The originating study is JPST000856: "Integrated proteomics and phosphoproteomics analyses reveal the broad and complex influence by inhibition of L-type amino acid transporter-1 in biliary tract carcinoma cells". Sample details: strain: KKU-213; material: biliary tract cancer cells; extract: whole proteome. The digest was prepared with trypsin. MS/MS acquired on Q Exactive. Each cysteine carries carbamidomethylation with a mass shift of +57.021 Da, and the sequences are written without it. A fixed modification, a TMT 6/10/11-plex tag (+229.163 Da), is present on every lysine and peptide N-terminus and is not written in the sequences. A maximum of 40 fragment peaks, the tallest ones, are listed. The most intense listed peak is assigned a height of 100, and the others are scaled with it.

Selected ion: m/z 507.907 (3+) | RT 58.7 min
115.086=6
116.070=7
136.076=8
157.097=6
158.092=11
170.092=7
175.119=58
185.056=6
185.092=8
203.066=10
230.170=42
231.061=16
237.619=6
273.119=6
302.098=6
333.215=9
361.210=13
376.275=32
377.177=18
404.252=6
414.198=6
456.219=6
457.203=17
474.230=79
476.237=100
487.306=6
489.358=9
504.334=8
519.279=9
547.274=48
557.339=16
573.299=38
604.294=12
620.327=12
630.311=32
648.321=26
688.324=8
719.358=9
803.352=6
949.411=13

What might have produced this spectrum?
- MDATAN[Deamidated]DVPSDR (confidence 99%)

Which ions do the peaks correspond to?
m/z 175.119: y(1) +R
m/z 377.177: y(3) +SD
m/z 474.230: y(4) +P
m/z 237.619: y(4)++
m/z 573.299: y(5) +V
m/z 688.324: y(6) +D
m/z 803.352: y(7) +N[Deamidated]
m/z 361.210: b(1) +M
m/z 476.237: b(2) +D
m/z 547.274: b(3) +A
m/z 648.321: b(4) +T
m/z 719.358: b(5) +A
m/z 949.411: b(7) +N[Deamidated]D
m/z 158.092: y(1)-NH3
m/z 273.119: y(2)-NH3
m/z 456.219: y(4)-H2O
m/z 457.203: y(4)-NH3
m/z 630.311: b(4)-H2O
m/z 333.215: a(1)
m/z 519.279: a(3)
m/z 620.327: a(4)
m/z 157.097: int. PS-CO
m/z 185.056: int. SD-H2O
m/z 185.092: int. PS
m/z 203.066: int. SD
m/z 231.061: int. N[Deamidated]D
m/z 302.098: int. AN[Deamidated]D
m/z 230.170: intact tag

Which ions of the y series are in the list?
y1, y3, y4, y5, y6 and y7.

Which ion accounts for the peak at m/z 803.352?
m/z 803.352 = y(7); the last 7 residues (NDVPSDR), charge 1+.